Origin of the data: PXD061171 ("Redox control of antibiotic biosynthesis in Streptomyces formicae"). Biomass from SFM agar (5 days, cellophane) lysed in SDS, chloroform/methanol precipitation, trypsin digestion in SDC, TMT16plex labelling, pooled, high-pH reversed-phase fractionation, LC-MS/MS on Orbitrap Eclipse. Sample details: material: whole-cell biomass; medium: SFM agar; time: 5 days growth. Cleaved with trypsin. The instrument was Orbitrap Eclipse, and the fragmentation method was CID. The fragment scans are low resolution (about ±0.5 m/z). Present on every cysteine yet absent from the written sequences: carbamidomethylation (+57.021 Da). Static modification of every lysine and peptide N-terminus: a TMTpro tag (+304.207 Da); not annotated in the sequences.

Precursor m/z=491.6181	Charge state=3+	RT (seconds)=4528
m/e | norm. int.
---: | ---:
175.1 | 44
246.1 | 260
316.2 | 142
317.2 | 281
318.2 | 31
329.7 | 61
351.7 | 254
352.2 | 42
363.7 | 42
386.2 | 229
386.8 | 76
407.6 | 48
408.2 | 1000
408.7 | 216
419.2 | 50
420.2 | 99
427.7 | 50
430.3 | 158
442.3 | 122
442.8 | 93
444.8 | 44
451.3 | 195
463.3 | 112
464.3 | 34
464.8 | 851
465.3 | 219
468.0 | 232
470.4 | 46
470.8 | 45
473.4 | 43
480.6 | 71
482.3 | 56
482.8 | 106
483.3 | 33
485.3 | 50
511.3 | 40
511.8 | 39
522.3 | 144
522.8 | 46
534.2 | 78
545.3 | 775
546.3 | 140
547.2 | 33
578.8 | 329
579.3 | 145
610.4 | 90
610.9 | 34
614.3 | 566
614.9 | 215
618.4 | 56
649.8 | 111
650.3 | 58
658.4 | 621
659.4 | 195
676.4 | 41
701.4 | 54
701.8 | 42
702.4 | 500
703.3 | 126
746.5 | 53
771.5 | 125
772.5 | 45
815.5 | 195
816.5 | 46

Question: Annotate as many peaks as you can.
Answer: 175.1 [y1 +R]; 246.1 [y2 +A]; 317.2 [y3 +A]; 430.3 [y4 +L]; 545.3 [y5 +D]; 658.4 [y6 +L]; 329.7 [y6++]; 771.5 [y7 +L]; 386.2 [y7++]; 470.4 [y9++ +PA]; 419.2 [b2 +GG]; 534.2 [b3 +D]; 316.2 [b4++ +P]; 702.4 [b5 +A]; 815.5 [b6 +L]; 408.2 [b6++]; 464.8 [b7++ +L]; 522.3 [b8++ +D]; 578.8 [b9++ +L]; 614.3 [b10++ +A]; 649.8 [b11++ +A]; 546.3 [y5 isotope]; 659.4 [y6 isotope]; 703.3 [b5 isotope]; 772.5 [y7 isotope]; 816.5 [b6 isotope]

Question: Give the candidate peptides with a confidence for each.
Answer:
1) GGDPALLDLAAR [near certain]

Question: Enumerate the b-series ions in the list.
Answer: b2, b3, b4, b5, b6, b7, b8, b9, b10 and b11.

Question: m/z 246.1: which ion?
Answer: At m/z 246.1: y2, corresponding to the last 2 residues (AR), charge 1+.